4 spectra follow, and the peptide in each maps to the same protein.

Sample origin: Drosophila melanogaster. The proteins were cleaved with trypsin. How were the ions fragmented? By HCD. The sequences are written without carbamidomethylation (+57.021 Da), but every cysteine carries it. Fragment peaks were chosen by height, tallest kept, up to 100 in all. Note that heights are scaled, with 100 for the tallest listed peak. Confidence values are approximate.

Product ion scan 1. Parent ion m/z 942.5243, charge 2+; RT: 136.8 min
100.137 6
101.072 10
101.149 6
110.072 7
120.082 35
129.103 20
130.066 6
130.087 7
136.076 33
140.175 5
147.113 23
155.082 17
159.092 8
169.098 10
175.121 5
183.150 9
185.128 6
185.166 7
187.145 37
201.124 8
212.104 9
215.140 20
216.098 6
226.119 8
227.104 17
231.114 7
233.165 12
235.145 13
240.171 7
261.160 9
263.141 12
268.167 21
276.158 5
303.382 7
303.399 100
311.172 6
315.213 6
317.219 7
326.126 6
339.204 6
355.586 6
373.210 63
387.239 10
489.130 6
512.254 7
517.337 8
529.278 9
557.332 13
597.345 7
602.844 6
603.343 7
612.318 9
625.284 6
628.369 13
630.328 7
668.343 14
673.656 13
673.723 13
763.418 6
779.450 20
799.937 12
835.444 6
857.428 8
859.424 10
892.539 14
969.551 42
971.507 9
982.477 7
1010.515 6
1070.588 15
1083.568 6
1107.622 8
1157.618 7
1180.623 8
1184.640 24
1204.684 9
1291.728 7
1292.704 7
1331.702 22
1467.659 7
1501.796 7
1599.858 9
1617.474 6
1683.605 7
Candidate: TIAPGLFNTPMLAALPEK - 99%
Ions assigned:
- 120.082: F immonium
- 129.103: y1-H2O+
- 130.087: y1-NH3+
- 147.113: y1+
- 187.145: a2+
- 215.140: b2+
- 226.119: internal-APG
- 268.167: b3-H2O+
- 276.158: y2+
- 339.204: internal-IAPG
- 373.210: y3+
- 529.278: internal-PGLFN
- 557.332: y5+
- 597.345: internal-PMLAAL
- 628.369: y6+
- 630.328: internal-PGLFNT
- 799.937: y15++
- 969.551: y9+
- 1070.588: y10+
- 1184.640: y11+
- 1331.702: y12+

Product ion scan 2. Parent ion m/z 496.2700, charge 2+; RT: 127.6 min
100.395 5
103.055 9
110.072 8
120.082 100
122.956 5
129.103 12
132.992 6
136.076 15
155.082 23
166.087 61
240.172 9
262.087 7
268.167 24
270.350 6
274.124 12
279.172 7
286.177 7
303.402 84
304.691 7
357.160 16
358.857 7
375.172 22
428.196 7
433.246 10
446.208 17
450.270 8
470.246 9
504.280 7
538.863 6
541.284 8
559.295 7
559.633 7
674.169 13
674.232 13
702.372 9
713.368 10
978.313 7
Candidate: ICTIAPGLF - 99%
Ions assigned:
- 120.082: F immonium
- 155.082: internal-PG
- 166.087: y1+
- 262.087: internal-CT
- 268.167: internal-PGL
- 274.124: b2+
- 279.172: y2+
- 286.177: internal-TIA
- 357.160: b3-H2O+
- 375.172: b3+
- 433.246: y4+
- 446.208: internal-CTIA
- 470.246: b4-H2O+
- 504.280: y5+
- 541.284: b5-H2O+
- 559.295: b5+
- 713.368: b7+

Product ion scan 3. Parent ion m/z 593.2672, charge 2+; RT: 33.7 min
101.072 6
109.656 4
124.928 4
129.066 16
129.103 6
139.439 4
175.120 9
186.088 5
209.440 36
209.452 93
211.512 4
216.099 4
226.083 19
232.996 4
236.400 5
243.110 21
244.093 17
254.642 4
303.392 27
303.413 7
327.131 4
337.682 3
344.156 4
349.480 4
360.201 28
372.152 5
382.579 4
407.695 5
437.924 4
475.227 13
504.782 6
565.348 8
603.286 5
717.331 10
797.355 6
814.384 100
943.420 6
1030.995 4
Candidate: GANEPNQDGQR - 99%
Ions assigned:
- 101.072: a2+
- 129.066: b2+
- 175.120: y1+
- 186.088: internal-AN
- 216.099: internal-NE-CO
- 226.083: b3-NH3+
- 243.110: b3+
- 244.093: internal-NE
- 344.156: a4+
- 360.201: y3+
- 372.152: b4+
- 407.695: y7++
- 475.227: y4+
- 603.286: y5+
- 717.331: y6+
- 797.355: y7-NH3+
- 814.384: y7+
- 943.420: y8+

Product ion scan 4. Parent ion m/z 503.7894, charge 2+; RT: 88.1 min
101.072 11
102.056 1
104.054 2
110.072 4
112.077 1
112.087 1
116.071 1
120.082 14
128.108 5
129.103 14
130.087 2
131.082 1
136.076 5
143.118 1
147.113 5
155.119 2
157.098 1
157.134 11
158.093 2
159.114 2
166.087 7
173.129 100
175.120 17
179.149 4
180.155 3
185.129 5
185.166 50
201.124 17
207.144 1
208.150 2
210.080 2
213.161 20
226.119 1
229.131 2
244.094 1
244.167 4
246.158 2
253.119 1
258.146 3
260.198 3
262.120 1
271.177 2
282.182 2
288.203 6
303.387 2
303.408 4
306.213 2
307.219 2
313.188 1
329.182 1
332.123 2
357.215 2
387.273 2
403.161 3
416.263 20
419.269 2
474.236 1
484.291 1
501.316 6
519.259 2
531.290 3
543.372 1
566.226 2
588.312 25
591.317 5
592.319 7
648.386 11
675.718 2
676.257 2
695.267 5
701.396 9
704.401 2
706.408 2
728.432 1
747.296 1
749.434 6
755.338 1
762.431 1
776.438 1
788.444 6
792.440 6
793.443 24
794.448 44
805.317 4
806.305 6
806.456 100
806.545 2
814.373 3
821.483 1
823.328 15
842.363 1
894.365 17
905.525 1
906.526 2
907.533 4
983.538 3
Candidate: TVGTFNVIR - 99%
Ions assigned:
- 112.087: R-NH3 immonium
- 120.082: F immonium
- 129.103: internal-VG-CO
- 157.098: internal-VG
- 158.093: y1-NH3+
- 173.129: a2+
- 175.120: y1+
- 185.166: internal-VI-CO
- 201.124: b2+
- 213.161: internal-VI
- 258.146: b3+
- 262.120: internal-FN
- 271.177: y2-NH3+
- 288.203: y2+
- 387.273: y3+
- 484.291: y4-NH3+
- 501.316: y4+
- 648.386: y5+
- 749.434: y6+
- 788.444: y7-H2O+
- 806.456: y7+
- 905.525: y8+

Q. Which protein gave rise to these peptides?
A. 3-hydroxyacyl-CoA dehydrogenase type-2 (scu, O18404).

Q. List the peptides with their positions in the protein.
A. TVGTFNVIR (116-124), GANEPNQDGQR (131-141), ICTIAPGLF (187-195), TIAPGLFNTPMLAALPEK (189-206).

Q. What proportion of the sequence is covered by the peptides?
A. The peptides cover 40 of the 255 residues, i.e. 16%.